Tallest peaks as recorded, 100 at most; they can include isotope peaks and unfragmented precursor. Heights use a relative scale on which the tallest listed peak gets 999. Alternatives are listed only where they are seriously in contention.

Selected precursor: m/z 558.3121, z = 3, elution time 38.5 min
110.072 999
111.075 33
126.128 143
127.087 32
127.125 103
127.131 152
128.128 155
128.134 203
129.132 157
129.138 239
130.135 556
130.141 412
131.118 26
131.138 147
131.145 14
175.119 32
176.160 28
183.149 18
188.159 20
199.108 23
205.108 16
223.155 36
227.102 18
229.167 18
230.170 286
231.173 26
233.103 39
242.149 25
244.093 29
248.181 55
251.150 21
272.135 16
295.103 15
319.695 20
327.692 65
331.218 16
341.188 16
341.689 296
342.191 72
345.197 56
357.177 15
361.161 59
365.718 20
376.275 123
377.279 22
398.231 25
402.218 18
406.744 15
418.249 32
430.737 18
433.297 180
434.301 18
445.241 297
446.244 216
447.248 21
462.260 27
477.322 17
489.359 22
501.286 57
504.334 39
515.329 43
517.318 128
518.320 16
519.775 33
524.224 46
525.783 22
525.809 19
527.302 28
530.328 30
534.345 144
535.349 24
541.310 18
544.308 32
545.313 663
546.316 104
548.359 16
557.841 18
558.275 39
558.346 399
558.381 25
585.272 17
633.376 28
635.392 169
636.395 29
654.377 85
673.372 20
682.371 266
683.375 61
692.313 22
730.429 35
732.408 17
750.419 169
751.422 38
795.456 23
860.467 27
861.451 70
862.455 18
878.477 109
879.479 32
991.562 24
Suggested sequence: [TMT6plex]-DTVHIQDTTGK[TMT6plex]
Conf.: almost certain
Monoisotopic mass: 1671.9197 Da
Matched intensity: 77%
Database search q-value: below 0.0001
Protein: Fibrinogen gamma chain (FGG, F6W2Y1)
Protein positions: 167-177
Species: Equus caballus
What each peak is:
110.07 H immonium
111.08 H immonium M+1
126.13 reporter ion
127.13 reporter ion
127.13 reporter ion
128.13 reporter ion
128.13 reporter ion
129.13 reporter ion
129.14 reporter ion
130.14 reporter ion
130.14 reporter ion
131.14 reporter ion
131.15 reporter ion
223.16 HI-28 internal
230.17 intact tag
231.17 intact tag M+1
242.15 IQ internal
244.09 QD internal
251.15 HI internal
341.69 b(4)^2
342.19 b(4)^2 M+1
345.20 b(1)
357.18 IQD internal
376.28 y(1)
377.28 y(1) M+1
398.23 b(5)^2
418.25 a(2)
430.74 y(6)-18^2
433.30 y(2)
434.30 y(2) M+1
462.26 b(6)^2
517.32 a(3)
518.32 a(3) M+1
519.78 b(7)^2
527.30 b(3)-18
534.35 y(3)
535.35 y(3) M+1
545.31 b(3)
546.32 b(3) M+1
635.39 y(4)
636.40 y(4) M+1
654.38 a(4)
682.37 b(4)
683.38 b(4) M+1
732.41 y(5)-18
750.42 y(5)
751.42 y(5) M+1
795.46 b(5)
860.47 y(6)-18
861.45 y(6)-17
862.46 y(6)-17 M+1
878.48 y(6)
879.48 y(6) M+1
991.56 y(7)

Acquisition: Organism: Equus caballus. Sample details: strain: Warmblood; material: gluteus medius muscle; mixed groups: myofibrillar myopathy and control horses in one TMT10 set; extract: RIPA buffer protein extract, tryptic peptides. The protein sample was treated with trypsin for digestion. Source instrument: Q Exactive HF.